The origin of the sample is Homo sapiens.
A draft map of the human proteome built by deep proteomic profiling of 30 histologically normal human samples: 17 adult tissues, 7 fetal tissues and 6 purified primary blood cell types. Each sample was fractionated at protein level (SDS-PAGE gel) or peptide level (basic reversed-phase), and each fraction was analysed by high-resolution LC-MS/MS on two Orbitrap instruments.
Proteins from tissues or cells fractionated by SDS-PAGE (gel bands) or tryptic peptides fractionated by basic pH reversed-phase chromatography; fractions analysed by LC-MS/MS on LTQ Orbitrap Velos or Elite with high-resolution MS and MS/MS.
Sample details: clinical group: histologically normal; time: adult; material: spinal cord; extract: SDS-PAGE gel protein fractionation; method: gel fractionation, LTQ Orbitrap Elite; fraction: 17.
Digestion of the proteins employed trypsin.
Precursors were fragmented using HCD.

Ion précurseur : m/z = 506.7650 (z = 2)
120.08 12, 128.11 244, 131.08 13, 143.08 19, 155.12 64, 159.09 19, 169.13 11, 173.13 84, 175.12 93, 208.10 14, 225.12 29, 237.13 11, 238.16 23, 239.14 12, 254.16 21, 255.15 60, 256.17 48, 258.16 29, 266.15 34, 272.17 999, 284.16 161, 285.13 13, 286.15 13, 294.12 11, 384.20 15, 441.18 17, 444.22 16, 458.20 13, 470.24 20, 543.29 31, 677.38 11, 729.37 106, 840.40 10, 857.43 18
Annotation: 128.11 [a1+] | 159.09 [imm W] | 175.12 [y1+] | 254.16 [y2-H2O+] | 255.15 [y2-NH3+] | 256.17 [a2+] | 258.16 [int. WV-CO] | 266.15 [b2-H2O+] | 272.17 [y2+] | 284.16 [b2+] | 286.15 [int. WV] | 444.22 [y4+] | 458.20 [int. WVGD] | 470.24 [b3+] | 543.29 [y5+] | 729.37 [y6+] | 840.40 [y7-NH3+] | 857.43 [y7+]
Rank 1: (ac)-IQWVGDPR (prob. 0.99)
Mods: acetylation on the N-terminus
Chemical formula: C46H69N13O13
Calculated monoisotopic mass: 1011.5138 Da
Explained intensity: 84%
Cleavages seen: 6 of 7
Protein match: Myelin protein P0 (MPZ, P25189)
Residues whose order the peaks leave open: G5-D6